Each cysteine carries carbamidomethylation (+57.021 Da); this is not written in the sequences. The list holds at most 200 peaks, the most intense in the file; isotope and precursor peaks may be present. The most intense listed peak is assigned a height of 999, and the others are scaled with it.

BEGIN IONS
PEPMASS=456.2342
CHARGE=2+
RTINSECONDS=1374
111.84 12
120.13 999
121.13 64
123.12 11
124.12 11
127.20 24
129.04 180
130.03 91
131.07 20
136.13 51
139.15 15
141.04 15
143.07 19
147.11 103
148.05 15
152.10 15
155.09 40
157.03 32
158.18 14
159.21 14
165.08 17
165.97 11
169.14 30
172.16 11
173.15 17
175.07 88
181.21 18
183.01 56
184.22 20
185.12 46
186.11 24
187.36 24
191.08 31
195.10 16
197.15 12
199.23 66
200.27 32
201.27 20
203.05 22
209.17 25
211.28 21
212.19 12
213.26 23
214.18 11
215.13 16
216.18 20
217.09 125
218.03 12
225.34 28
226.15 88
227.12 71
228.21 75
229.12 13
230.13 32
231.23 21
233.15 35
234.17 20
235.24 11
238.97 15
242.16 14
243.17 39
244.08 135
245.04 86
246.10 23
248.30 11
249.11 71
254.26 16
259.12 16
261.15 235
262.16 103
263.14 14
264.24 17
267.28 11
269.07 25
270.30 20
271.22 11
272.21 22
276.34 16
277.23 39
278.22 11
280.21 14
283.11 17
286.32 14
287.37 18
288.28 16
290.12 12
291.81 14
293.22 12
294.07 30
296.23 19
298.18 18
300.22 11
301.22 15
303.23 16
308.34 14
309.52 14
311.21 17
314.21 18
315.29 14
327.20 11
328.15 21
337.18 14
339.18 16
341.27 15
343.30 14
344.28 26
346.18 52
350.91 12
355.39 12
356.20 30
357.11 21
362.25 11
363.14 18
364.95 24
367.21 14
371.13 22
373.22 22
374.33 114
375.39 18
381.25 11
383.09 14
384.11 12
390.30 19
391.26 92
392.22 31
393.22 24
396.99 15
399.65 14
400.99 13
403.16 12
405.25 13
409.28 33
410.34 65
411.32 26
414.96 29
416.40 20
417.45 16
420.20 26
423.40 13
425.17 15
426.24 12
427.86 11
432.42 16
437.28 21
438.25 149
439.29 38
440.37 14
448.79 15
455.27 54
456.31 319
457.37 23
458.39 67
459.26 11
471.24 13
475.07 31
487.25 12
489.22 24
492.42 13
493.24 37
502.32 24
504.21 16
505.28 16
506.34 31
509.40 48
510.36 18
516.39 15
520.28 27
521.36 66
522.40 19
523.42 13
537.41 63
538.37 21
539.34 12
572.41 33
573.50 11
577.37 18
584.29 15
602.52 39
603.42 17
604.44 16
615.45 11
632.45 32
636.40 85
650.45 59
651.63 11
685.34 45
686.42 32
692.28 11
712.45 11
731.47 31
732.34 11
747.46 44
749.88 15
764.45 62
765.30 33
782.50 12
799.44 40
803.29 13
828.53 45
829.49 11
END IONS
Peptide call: FNEFINK [99%]
PTMs: none; Formula: C43H62N10O12; Theoretical neutral mass: 910.4549 Da; Backbone bonds with an ion: 6 of 6; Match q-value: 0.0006; Protein: 6,7-dimethyl-8-ribityllumazine synthase (ribH, Q9ZNM0); Protein positions: 22-28; Residues whose order the peaks leave open: none
Identified fragments:
y1: 147.11
y2: 261.15
y3: 374.33
y4: 521.36
y5: 650.45
y6: 764.45
b2: 262.16
b3: 391.26
y2-18: 243.17
b3-18: 373.22
b4-18: 520.28
b2-18 or y2-17: 244.08
y3+i: 375.39
b3+i: 392.22
y4+i: 522.40
y5+i: 651.63

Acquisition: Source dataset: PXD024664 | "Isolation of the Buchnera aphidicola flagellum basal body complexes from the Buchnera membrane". The biological source of the sample is Buchnera aphidicola str. APS (Acyrthosiphon pisum). Recorded for this sample: strain: APS (symbiont of Acyrthosiphon pisum); material: Buchnera cells isolated from pea aphids; host: Acyrthosiphon pisum line LSR1, 4th instar. Proteins were cut into peptides with trypsin. The experiment used Orbitrap Fusion as its mass spectrometer. MS2 resolution: low (0.5 m/z tolerance).